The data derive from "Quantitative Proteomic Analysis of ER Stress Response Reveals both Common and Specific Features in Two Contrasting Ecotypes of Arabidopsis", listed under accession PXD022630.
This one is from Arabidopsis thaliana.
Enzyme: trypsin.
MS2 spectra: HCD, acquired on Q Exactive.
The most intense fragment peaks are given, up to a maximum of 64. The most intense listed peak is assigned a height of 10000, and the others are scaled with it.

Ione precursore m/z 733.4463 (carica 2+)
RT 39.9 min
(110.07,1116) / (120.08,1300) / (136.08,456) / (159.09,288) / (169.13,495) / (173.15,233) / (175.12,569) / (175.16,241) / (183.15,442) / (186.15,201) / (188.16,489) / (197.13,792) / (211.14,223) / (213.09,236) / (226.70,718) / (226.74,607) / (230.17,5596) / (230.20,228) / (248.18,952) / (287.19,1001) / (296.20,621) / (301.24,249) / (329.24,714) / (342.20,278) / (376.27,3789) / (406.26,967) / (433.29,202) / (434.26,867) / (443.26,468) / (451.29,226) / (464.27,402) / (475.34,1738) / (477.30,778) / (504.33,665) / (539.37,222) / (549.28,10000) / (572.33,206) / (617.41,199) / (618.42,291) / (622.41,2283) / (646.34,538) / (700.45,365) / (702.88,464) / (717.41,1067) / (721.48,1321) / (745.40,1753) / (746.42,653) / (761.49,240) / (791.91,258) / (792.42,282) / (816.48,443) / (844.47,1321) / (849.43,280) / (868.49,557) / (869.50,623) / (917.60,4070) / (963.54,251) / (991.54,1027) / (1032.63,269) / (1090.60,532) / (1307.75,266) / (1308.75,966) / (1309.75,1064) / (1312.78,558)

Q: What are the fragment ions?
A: 120.08 is immonium F | 169.13 is int(PV-CO) | 197.13 is int(PV) | 213.09 is int(DP) | 230.17 is intact tag | 287.19 is b1 | 296.20 is int(PVV) | 376.27 is y1 | 406.26 is a2 | 434.26 is b2 | 443.26 is int(PVVF) | 475.34 is y2 | 549.28 is b3 | 622.41 is y3 | 646.34 is b4 | 717.41 is a5 | 721.48 is y4 | 745.40 is b5 | 746.42 is b5 isotope | 816.48 is a6 | 844.47 is b6 | 917.60 is y6 | 963.54 is a7 | 991.54 is b7 | 1032.63 is y7 | 1090.60 is b8

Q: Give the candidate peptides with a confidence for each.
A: [TMT6plex]-GFDPVVFVK[TMT6plex] (fairly confident, 90%)

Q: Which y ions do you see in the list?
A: y1, y2, y3, y4, y6 and y7.

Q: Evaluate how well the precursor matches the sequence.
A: The mass error is +2.3 ppm, as the calculated m/z is 733.4446.

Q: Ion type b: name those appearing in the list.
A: b1, b2, b3, b4, b5, b6, b7 and b8.